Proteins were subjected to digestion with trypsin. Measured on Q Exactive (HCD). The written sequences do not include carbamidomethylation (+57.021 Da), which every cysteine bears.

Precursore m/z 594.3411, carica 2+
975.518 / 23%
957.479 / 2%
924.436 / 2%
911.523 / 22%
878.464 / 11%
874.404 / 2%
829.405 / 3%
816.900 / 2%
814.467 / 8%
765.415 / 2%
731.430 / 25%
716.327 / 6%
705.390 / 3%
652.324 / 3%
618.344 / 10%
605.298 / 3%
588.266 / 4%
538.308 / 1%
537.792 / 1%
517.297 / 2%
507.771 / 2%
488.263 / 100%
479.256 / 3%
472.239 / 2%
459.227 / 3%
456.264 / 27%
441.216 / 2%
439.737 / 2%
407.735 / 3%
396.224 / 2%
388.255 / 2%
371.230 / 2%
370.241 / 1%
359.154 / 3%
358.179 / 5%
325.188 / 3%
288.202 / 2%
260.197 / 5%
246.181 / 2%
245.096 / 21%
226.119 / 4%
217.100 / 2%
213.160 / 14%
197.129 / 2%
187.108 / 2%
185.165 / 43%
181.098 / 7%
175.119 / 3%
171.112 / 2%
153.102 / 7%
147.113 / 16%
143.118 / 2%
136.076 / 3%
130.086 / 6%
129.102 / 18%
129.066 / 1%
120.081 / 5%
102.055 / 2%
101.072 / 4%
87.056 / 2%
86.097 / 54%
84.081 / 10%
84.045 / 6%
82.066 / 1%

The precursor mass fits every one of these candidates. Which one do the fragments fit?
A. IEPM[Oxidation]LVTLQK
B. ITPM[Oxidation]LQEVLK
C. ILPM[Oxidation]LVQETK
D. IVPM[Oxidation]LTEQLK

D, IVPM[Oxidation]LTEQLK.

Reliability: very high
Fragment matches: 84.045: imm E-H2O, 84.081: imm K-NH3, 86.097: imm L/I, 101.072: imm Q, 102.055: imm E, 129.102: y1-H2O, 130.086: y1-NH3, 147.113: y1, 185.165: a2, 197.129: internal-VP, 213.160: b2, 217.100: internal-PM[Oxidation]-CO, 245.096: internal-PM[Oxidation], 260.197: y2, 358.179: internal-PM[Oxidation]L, 359.154: internal-TEQ, 370.241: y3-H2O, 371.230: y3-NH3, 388.255: y3, 407.735: y7-CH4SO++, 439.737: y7++, 456.264: y8-CH4SO++, 459.227: internal-PM[Oxidation]LT, 472.239: internal-LTEQ, 479.256: y8-H2O++, 488.263: y8++, 517.297: y4, 537.792: y9++, 588.266: internal-PM[Oxidation]LTE, 618.344: y5, 716.327: internal-PM[Oxidation]LTEQ, 731.430: y6, 814.467: y7-CH4SO, 878.464: y7, 911.523: y8-CH4SO, 975.518: y8